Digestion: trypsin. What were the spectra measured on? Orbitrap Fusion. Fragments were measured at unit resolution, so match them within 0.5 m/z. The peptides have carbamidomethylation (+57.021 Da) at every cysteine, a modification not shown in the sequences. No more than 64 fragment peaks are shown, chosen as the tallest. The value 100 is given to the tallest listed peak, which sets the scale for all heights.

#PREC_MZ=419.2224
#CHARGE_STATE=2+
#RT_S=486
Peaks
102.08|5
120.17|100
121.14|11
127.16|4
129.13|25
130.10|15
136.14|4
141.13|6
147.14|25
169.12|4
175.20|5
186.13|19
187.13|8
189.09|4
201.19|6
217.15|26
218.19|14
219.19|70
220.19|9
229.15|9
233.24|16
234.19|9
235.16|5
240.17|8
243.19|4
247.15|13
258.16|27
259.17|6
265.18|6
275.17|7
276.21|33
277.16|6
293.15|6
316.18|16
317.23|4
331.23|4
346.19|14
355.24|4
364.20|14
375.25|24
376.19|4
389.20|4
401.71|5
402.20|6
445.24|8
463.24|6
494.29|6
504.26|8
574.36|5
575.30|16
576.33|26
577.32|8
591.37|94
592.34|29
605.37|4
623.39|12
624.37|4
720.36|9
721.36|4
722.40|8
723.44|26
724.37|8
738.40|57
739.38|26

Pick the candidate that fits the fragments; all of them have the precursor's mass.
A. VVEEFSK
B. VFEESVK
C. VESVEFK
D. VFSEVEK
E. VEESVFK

D = VFSEVEK. b and y ions matched to peaks: 3 for A, 6 for B, 4 for C, 8 for D and 5 for E.

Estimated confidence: high
What each peak is:
147.14: y1
276.21: y2
375.25: y3
504.26: y4
591.37: y5
738.40: y6
247.15: b2
463.24: b4
129.13: y1-H2O
258.16: y2-H2O
574.36: y5-NH3
720.36: y6-H2O
229.15: b2-H2O
316.18: b3-H2O
445.24: b4-H2O
219.19: a2
120.17: F immonium
376.19: y3 M+1
592.34: y5 M+1
739.38: y6 M+1